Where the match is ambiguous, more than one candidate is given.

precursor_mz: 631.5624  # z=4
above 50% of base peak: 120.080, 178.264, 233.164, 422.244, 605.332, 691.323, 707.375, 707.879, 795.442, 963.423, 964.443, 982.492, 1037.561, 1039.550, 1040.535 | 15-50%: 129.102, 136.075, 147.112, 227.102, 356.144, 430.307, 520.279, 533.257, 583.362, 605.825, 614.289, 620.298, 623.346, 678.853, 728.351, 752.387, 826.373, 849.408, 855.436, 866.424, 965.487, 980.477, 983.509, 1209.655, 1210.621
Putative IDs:
1) DRNFSATGNFGFGIDEHIDLGIK (confidence 0.90)
Explained intensity: 44%
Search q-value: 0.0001
Precursor neutral mass: 2522.220 Da
Peak annotations: 120.08 (imm(F)); 691.32 (b6); 963.42 (b9); 707.88 (y13++ isotope); 605.33 (y11++); 707.38 (y13++); 1039.55 (y9); 678.85 (y12++); 866.42 (y16++); 520.28 (y9++); 129.10 (y1-H2O); 430.31 (y4); 1209.66 (y11); 147.11 (y1); 849.41 (b8); 533.26 (b4)

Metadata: The sample: organism: Saccharomyces cerevisiae. Digest: trypsin. Fragmentation was done with HCD.